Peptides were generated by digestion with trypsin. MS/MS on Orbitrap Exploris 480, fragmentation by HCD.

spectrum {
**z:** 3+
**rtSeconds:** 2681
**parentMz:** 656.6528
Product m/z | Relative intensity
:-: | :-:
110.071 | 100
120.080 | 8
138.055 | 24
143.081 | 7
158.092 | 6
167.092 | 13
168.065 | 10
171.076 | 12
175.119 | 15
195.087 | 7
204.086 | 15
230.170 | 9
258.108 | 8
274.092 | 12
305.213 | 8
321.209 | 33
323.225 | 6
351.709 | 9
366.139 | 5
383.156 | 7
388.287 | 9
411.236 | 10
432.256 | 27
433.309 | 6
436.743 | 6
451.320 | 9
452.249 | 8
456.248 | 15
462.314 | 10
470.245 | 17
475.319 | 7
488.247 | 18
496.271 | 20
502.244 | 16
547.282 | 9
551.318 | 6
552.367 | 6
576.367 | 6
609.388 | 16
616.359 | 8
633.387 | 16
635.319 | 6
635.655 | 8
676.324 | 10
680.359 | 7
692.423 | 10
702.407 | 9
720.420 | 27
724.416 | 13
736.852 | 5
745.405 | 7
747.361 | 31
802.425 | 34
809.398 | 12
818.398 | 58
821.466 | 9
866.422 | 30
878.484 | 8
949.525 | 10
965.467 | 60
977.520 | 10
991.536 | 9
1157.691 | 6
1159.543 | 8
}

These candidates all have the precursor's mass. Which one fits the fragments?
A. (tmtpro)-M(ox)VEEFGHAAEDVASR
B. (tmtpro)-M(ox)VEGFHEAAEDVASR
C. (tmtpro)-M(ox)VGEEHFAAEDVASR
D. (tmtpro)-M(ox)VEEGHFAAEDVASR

Option D, (tmtpro)-M(ox)VEEGHFAAEDVASR.

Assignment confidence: 0.99
Interpreted peaks: 110.07 -> H immonium | 120.08 -> F immonium | 143.08 -> int(AA) | 158.09 -> y1-17 | 167.09 -> int(GH-28) | 175.12 -> y1 | 195.09 -> int(GH) | 305.21 -> cleaved tag | 432.26 -> y4 | 452.25 -> b1 | 502.24 -> b6(2+) | 547.28 -> y5 | 551.32 -> b2 | 616.36 -> b3-64 | 635.32 -> p-64(3+) | 635.66 -> p-64(3+) iso1 | 676.32 -> y6 | 680.36 -> b3 | 745.41 -> b4-64 | 747.36 -> y7 | 802.43 -> b5-64 | 809.40 -> b4 | 818.40 -> y8 | 866.42 -> b5 | 965.47 -> y9 | 1159.54 -> y11